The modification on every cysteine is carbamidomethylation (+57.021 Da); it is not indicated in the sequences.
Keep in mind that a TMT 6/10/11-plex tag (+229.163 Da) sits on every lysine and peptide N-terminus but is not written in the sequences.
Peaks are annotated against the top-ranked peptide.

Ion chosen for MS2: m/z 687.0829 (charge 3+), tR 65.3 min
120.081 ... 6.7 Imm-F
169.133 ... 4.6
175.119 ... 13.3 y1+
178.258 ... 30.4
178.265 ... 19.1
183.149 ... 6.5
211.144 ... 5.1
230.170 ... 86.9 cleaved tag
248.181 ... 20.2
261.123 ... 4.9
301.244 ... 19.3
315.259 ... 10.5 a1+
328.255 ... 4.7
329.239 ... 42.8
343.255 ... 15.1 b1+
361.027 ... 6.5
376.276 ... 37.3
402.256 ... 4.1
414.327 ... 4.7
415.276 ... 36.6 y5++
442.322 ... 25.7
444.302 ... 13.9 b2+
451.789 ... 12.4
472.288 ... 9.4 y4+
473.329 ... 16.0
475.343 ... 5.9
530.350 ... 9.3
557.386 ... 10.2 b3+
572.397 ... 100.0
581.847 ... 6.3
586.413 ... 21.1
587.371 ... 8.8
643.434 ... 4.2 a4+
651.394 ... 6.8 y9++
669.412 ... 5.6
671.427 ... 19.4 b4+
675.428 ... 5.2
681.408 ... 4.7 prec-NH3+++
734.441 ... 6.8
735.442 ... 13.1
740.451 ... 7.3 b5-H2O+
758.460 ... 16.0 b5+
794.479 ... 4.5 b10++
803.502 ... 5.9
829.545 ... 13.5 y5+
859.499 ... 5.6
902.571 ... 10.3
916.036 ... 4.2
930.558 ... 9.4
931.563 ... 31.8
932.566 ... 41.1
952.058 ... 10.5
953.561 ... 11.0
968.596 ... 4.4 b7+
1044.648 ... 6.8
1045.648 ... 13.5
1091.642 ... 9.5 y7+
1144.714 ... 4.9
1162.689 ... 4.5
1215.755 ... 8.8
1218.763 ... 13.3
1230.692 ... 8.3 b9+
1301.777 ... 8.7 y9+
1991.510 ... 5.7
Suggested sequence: LTLNSPIFDKPLSR - 0.99
PTMs: only the fixed ones; Mass error: +1.2 ppm; Matched intensity: 33%; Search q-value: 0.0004; Residues the ladder does not order: P6-I7, F8-D9, P11-S13
Further peaks fit a co-eluting peptide: VLPVFGGPK/2 at m/z 686.44, with y1+ 376.276, b2+ 442.322, y2+ 473.329, y3+ 530.350, y4+ 587.371, y5+ 734.441, y7+ 930.558

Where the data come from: Organism: Cricetulus griseus. Conditions of this sample: tmt channels: CHO-K1-IgG cells, CHL-YN-IgG cells, lung tissue (triplicates); fraction: 23. For digestion, trypsin was used. Instrument and fragmentation method: Orbitrap Fusion Lumos, HCD.